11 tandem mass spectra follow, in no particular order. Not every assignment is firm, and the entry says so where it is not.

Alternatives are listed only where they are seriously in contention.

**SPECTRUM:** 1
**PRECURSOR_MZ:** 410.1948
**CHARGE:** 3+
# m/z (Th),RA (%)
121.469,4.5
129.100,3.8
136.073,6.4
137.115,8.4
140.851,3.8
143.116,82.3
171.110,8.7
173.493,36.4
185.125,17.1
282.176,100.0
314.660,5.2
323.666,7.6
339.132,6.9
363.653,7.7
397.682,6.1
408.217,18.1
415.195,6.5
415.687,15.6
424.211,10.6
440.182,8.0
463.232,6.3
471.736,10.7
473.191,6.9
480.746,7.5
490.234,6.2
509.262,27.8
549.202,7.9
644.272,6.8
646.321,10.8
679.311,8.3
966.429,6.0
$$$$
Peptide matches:
1. GLLSNHTGS(+79.97)PR(+10.01) (probable, 95%)
Backbone bonds with an ion: 4 of 10
Matched peaks: 143.116 a_2; 171.110 b_2; 185.125 y_1; 282.176 y_2; 323.666 y_6-H3PO4 2+; 363.653 y_6-H2O 2+; 408.217 y_4-H3PO4; 424.211 y_8-H3PO4 2+; 440.182 internal SNHT; 473.191 y_8 2+; 480.746 y_9-H3PO4 2+; 509.262 y_5-H3PO4; 646.321 y_6-H3PO4

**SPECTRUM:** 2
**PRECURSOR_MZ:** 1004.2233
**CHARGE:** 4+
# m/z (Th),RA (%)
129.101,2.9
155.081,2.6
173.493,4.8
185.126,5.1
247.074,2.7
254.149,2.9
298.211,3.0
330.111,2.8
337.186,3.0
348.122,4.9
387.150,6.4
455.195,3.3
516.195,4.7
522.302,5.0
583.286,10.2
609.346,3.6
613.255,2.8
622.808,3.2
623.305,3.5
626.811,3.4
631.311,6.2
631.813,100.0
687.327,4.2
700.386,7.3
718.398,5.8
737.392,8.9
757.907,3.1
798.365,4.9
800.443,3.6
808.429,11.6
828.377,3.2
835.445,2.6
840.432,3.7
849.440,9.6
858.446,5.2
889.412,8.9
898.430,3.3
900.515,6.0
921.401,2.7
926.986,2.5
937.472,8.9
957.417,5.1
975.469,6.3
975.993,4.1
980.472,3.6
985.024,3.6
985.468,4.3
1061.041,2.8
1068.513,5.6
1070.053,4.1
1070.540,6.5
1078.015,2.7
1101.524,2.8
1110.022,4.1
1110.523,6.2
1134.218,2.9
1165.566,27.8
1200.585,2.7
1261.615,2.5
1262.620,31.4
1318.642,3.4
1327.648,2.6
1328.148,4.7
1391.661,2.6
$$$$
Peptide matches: not identified

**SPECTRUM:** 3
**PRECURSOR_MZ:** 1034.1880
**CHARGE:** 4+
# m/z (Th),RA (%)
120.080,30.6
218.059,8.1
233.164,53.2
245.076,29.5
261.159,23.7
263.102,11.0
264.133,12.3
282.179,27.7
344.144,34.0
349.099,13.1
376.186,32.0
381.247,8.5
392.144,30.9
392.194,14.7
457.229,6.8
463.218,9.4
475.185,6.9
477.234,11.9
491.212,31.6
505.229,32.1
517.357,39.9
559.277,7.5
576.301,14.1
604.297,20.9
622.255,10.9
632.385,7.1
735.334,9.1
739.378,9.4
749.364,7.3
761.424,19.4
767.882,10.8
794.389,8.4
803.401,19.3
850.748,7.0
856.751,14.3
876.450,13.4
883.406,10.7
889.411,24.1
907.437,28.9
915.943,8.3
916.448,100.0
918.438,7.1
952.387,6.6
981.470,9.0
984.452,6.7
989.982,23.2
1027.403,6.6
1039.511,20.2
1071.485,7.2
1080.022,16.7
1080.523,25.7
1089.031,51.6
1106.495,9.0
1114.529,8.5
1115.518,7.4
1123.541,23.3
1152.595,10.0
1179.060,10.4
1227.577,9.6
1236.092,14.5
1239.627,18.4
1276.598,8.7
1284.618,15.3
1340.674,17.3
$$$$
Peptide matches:
1. IFDEVMGC(+57.02)FSDS(+79.97)PPQS(+79.97)PTFPEAGHTSLYDEDK(+8.01)VPR(+10.01) (favoured, 80%)
2. IFDEVMGC(+57.02)FS(+79.97)DSPPQS(+79.97)PTFPEAGHTSLYDEDK(+8.01)VPR(+10.01) (outside chance, 15%)
Same sequence; the site is what is uncertain.
Matched peaks (top candidate): 120.080 imm F; 218.059 internal GC(+57.02); 233.164 a_2; 245.076 internal DE; 261.159 b_2; 263.102 internal FD; 282.179 y_2; 344.144 internal DEV; 349.099 internal MGC(+57.02); 376.186 b_3; 381.247 y_3; 392.144 internal FDE; 475.185 internal DEVM; 477.234 a_4; 491.212 internal FDEV; 505.229 b_4; 517.357 y_4; 576.301 a_5; 604.297 b_5; 632.385 y_5; 735.334 b_6; 739.378 y_12 2+; 761.424 y_6; 767.882 y_13 2+; 794.389 y_14-H2O 2+; 803.401 y_14 2+; 876.450 y_7; 889.411 y_23 3+; 907.437 y_16-H2O 2+; 916.448 y_16 2+; 952.387 b_8; 981.470 y_17-NH3 2+; 989.982 y_17 2+; 1039.511 y_8; 1080.022 y_19-H2O 2+; 1080.523 y_19-NH3 2+; 1089.031 y_19 2+; 1123.541 y_20-H3PO4 2+; 1152.595 y_9; 1236.092 y_22-H3PO4 2+; 1239.627 y_10; 1284.618 y_23-H3PO4 2+; 1340.674 y_11

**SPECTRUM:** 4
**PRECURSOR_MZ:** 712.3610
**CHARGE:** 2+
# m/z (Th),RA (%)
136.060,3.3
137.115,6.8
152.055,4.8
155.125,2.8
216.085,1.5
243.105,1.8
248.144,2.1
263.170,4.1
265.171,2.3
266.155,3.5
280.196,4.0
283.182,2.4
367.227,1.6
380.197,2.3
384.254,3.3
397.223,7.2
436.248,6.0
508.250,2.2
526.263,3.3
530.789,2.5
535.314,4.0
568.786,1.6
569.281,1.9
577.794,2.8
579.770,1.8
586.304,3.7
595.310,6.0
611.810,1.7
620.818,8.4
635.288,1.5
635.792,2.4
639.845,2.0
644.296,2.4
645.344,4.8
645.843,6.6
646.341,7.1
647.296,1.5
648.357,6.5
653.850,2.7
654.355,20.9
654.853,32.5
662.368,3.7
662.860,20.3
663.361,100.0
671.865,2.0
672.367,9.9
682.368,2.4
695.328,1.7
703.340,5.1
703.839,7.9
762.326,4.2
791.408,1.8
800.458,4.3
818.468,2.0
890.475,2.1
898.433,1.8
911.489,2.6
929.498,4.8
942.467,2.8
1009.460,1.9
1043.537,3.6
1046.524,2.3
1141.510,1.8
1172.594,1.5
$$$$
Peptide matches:
1. IR(+10.01)SS(+79.97)VEK(+8.01)ENQK(+8.01) (probable, 90%)
2. IR(+10.01)S(+79.97)SVEK(+8.01)ENQK(+8.01) (outside chance, 5%)
Same sequence; the site is what is uncertain.
Backbone bonds with an ion: 9 of 10
Matched peaks (top candidate): 137.115 y_1-H2O; 155.125 y_1; 243.105 internal NQ; 263.170 b_2-NH3; 265.171 y_2-H2O; 266.155 y_2-NH3; 280.196 b_2; 283.182 y_2; 367.227 b_3; 380.197 y_3-NH3; 397.223 y_3; 436.248 b_4-H3PO4; 508.250 y_4-H2O; 526.263 y_4; 535.314 b_5-H3PO4; 586.304 b_10-H3PO4 2+; 635.288 b_10 2+; 635.792 b_10 2+ isotope; 645.344 y_5-NH3; 647.296 y_10-NH3 2+; 662.368 y_5; 663.361 prec-H3PO4 2+; 703.340 prec-H2O 2+; 703.839 prec-NH3 2+; 762.326 b_6; 791.408 y_6; 800.458 b_7-H3PO4; 890.475 y_7; 898.433 b_7; 929.498 b_8-H3PO4; 1009.460 b_8-H2O; 1043.537 b_9-H3PO4; 1046.524 y_9-H3PO4; 1141.510 b_9

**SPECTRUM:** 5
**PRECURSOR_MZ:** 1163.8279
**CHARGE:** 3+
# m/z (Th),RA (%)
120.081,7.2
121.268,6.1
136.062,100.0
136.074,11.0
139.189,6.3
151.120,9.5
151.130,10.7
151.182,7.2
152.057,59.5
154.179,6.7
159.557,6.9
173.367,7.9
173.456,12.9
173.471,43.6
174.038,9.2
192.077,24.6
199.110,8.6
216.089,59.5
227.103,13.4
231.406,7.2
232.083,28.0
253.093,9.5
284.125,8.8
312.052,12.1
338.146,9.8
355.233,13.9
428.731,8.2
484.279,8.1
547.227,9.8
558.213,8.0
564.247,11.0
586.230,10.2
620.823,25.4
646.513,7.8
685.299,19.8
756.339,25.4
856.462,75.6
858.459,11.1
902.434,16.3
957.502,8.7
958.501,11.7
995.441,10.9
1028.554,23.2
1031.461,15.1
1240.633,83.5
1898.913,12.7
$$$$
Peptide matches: unidentified

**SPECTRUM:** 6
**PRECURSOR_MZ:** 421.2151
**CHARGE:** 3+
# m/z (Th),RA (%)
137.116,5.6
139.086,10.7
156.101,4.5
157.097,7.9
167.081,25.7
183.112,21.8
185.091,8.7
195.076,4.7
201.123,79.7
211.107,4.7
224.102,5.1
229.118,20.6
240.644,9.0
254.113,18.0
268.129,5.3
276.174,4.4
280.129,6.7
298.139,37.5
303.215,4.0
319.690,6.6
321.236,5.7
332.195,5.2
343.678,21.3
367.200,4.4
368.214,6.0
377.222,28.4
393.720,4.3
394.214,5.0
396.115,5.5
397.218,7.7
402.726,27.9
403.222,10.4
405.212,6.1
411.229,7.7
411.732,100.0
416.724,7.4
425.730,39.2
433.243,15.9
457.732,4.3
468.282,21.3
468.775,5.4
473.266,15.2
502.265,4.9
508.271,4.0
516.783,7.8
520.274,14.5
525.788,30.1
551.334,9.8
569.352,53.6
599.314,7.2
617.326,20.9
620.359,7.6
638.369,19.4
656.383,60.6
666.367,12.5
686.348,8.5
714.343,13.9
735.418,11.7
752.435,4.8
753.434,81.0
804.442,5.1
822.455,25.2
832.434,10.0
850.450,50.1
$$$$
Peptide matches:
1. IDIS(+79.97)PSTFR(+10.01)K(+8.01) (secure, 99%)
Backbone bonds with an ion: 5 of 9
Matched peaks: 137.116 y_1-H2O; 157.097 internal PS-CO; 167.081 internal PS-H2O; 185.091 internal PS; 201.123 a_2; 211.107 b_2-H2O; 229.118 b_2; 276.174 y_4-H2O 2+; 319.690 y_5-H2O 2+; 321.236 y_2; 368.214 y_6-H2O 2+; 377.222 y_6 2+; 396.115 internal DIS(+79.97); 411.732 y_7-H3PO4 2+; 502.265 internal STFR(+10.01); 508.271 b_5-H3PO4; 525.788 y_9-H3PO4 2+; 551.334 y_4-H2O; 569.352 y_4; 599.314 internal PSTFR(+10.01); 638.369 y_5-H2O; 656.383 y_5; 735.418 y_6-H2O; 753.434 y_6; 822.455 y_7-H3PO4

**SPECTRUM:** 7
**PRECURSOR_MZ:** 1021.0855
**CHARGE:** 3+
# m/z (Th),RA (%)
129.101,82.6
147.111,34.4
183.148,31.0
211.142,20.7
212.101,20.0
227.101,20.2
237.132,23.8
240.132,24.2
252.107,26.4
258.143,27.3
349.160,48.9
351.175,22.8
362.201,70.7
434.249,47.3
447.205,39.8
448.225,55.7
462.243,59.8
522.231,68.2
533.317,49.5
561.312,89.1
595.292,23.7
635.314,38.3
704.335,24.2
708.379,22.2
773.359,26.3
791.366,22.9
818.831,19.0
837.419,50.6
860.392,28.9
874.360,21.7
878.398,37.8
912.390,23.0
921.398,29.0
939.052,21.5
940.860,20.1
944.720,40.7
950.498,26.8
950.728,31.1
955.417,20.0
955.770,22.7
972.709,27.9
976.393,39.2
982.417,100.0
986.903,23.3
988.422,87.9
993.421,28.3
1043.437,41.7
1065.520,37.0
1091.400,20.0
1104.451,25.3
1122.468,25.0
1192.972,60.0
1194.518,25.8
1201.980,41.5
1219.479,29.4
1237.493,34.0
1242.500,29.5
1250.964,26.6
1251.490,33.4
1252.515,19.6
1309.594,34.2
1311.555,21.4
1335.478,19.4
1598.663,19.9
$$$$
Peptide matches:
1. IPNHVFEIDEDC(+57.02)EKDEDSSS(+79.97)LC(+57.02)SQK (probable, 85%)
2. IPNHVFEIDEDC(+57.02)EKDEDSS(+79.97)SLC(+57.02)SQK (outside chance, 10%)
Same sequence; the site is what is uncertain.
Backbone bonds with an ion: 17 of 24
Matched peaks (top candidate): 129.101 y_1-H2O; 147.111 y_1; 183.148 a_2; 211.142 b_2; 212.101 internal PN; 237.132 internal HV; 252.107 internal NH; 258.143 y_2-NH3; 349.160 internal PNH; 351.175 internal NHV; 362.201 y_3; 434.249 a_4; 448.225 internal PNHV; 462.243 b_4; 522.231 y_4; 533.317 a_5; 561.312 b_5; 595.292 internal PNHVF; 635.314 y_5; 704.335 y_6-H3PO4; 708.379 b_6; 791.366 y_7-H3PO4; 837.419 b_7; 878.398 y_8-H3PO4; 912.390 b_15-H2O 2+; 921.398 b_15 2+; 950.498 b_8; 988.422 prec-H3PO4 3+; 993.421 y_9-H3PO4; 1043.437 b_17 2+; 1065.520 b_9; 1091.400 y_9; 1122.468 y_10-H3PO4; 1201.980 y_20-H3PO4 2+; 1237.493 y_11-H3PO4; 1250.964 y_20 2+; 1309.594 b_11; 1335.478 y_11; 1598.663 b_13

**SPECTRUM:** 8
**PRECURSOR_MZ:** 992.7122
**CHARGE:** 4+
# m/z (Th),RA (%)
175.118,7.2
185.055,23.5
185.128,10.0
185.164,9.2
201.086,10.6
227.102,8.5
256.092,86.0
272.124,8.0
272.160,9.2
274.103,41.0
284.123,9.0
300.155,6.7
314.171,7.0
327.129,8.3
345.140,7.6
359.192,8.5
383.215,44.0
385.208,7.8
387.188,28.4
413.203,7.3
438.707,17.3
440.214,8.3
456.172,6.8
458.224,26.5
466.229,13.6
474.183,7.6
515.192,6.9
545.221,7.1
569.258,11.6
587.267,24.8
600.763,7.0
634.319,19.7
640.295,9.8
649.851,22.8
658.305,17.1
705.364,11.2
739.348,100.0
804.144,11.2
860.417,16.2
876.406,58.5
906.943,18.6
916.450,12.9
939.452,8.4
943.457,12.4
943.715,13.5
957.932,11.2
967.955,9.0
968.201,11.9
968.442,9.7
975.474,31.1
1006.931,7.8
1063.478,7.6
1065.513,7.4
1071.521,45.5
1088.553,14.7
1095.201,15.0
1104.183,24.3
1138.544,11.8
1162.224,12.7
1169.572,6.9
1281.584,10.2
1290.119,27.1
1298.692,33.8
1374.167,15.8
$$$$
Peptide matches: unknown

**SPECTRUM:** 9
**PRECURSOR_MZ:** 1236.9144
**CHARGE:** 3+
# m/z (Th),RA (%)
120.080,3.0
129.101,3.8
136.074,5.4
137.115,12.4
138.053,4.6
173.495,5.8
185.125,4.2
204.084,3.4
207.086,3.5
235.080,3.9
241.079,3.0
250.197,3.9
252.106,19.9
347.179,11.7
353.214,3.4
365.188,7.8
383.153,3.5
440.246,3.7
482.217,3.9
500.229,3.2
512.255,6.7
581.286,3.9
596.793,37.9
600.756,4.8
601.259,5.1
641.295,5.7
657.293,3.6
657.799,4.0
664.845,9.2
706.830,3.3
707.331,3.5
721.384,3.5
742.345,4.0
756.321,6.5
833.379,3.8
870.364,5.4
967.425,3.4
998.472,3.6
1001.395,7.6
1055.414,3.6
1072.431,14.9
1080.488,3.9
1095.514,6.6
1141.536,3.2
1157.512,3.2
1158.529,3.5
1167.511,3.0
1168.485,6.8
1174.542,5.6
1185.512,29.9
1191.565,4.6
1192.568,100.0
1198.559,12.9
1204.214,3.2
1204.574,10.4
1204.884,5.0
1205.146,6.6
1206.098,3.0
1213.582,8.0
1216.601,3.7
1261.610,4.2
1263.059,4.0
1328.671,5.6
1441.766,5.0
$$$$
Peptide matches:
1. HNLFEDNMALPSES(+79.97)VSSLTDLK(+8.01)PPTGSNQASPAR(+10.01) (outside chance, 25%)
2. HNLFEDNMALPS(+79.97)ESVSSLTDLK(+8.01)PPTGSNQASPAR(+10.01) (outside chance, 25%)
3. HNLFEDNMALPSESVS(+79.97)SLTDLK(+8.01)PPTGSNQASPAR(+10.01) (outside chance, 25%)
4. HNLFEDNMALPSESVSS(+79.97)LTDLK(+8.01)PPTGSNQASPAR(+10.01) (outside chance, 20%)
Same sequence; the site is what is uncertain.
Matched peaks (top candidate): 120.080 imm F; 185.125 y_1; 235.080 b_2-NH3; 250.197 internal LK(+8.01); 252.106 b_2; 347.179 b_3-H2O; 353.214 y_3; 365.188 b_3; 440.246 y_4; 512.255 b_4; 596.793 y_12 2+; 641.295 b_5; 664.845 y_13 2+; 721.384 y_14 2+; 756.321 b_6; 870.364 b_7; 998.472 y_10; 1001.395 b_8; 1055.414 b_9-NH3; 1072.431 b_9; 1095.514 y_11; 1157.512 a_10; 1158.529 a_10 isotope; 1167.511 b_10-H2O; 1168.485 b_10-NH3; 1185.512 b_10; 1192.568 y_12; 1213.582 y_24-H3PO4 2+; 1328.671 y_13; 1441.766 y_14

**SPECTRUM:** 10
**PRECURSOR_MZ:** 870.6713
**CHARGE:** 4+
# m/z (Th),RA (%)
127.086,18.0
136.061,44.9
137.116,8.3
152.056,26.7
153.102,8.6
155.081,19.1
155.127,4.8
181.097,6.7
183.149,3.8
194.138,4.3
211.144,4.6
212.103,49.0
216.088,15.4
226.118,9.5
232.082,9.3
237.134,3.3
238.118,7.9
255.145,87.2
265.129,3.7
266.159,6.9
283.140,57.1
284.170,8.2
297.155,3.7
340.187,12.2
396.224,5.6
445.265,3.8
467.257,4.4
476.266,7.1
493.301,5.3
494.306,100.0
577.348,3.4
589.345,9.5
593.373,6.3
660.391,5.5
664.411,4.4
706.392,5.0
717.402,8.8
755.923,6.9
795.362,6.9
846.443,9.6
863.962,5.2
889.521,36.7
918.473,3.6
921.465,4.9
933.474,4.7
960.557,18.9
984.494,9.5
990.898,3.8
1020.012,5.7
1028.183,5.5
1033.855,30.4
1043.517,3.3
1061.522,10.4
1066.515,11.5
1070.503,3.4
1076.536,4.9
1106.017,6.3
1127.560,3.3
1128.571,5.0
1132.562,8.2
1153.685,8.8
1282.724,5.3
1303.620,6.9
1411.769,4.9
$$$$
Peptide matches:
1. GPGAPGLAHLQESQAGS(+79.97)DTDVEEGK(+8.01)APQAVPLEK(+8.01) (probable, 90%)
Backbone bonds with an ion: 16 of 33
Matched peaks: 127.086 a_2; 137.116 y_1-H2O; 155.081 b_2; 155.127 y_1; 183.149 internal PL-CO; 194.138 internal GK(+8.01); 211.144 internal PL; 212.103 b_3; 226.118 internal PQ; 255.145 a_4; 265.129 b_4-H2O; 266.159 y_2-H2O; 283.140 b_4; 284.170 y_2; 297.155 internal APQ; 340.187 internal PLE; 396.224 internal PQAV; 445.265 y_8 2+; 476.266 internal PGLAH; 494.306 y_4; 577.348 y_11 2+; 589.345 internal PGLAHL; 593.373 y_5; 664.411 y_6; 706.392 y_13 2+; 755.923 y_14 2+; 863.962 y_16 2+; 889.521 y_8; 960.557 y_9; 984.494 y_19-H3PO4 2+; 1020.012 y_20-H3PO4 2+; 1066.515 y_30 3+; 1127.560 y_22-H3PO4 2+; 1128.571 b_12; 1153.685 y_11; 1282.724 y_12; 1411.769 y_13

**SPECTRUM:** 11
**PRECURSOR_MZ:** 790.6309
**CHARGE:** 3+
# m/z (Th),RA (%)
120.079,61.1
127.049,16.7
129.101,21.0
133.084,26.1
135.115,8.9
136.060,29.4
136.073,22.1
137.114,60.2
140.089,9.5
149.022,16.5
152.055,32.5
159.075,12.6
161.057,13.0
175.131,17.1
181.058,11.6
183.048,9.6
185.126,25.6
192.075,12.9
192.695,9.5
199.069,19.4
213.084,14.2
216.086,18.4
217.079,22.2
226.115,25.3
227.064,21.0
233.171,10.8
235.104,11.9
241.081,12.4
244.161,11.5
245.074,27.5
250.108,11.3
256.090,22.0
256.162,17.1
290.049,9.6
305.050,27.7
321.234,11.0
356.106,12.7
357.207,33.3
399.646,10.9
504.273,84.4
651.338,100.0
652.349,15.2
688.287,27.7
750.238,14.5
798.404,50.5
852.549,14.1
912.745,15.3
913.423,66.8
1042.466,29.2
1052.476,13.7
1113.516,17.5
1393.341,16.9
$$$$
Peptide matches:
1. (+42.01)-SSGYS(+79.97)S(+79.97)LEEDAEDFFFTAR(+10.01) (uncertain, 40%)
2. (+42.01)-SS(+79.97)GYSS(+79.97)LEEDAEDFFFTAR(+10.01) (outside chance, 20%)
3. (+42.01)-SS(+79.97)GYS(+79.97)SLEEDAEDFFFTAR(+10.01) (outside chance, 15%)
4. (+42.01)-S(+79.97)SGYSS(+79.97)LEEDAEDFFFTAR(+10.01) (outside chance, 10%)
Same sequence; the site is what is uncertain.
Matched peaks (top candidate): 120.079 imm F; 136.073 imm Y; 185.126 y_1; 199.069 b_2-H2O; 217.079 b_2; 227.064 internal ED-H2O; 245.074 internal ED; 256.090 b_3-H2O; 256.162 y_2; 357.207 y_3; 504.273 y_4; 651.338 y_5; 652.349 y_5 isotope; 798.404 y_6; 913.423 y_7; 1042.466 y_8; 1113.516 y_9

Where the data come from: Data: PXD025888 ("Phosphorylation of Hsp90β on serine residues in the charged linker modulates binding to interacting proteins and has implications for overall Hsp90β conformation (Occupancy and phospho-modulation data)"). Species of origin: Homo sapiens. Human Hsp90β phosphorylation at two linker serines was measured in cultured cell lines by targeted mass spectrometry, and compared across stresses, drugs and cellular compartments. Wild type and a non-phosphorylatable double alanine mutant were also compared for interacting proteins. MS used: Orbitrap Fusion.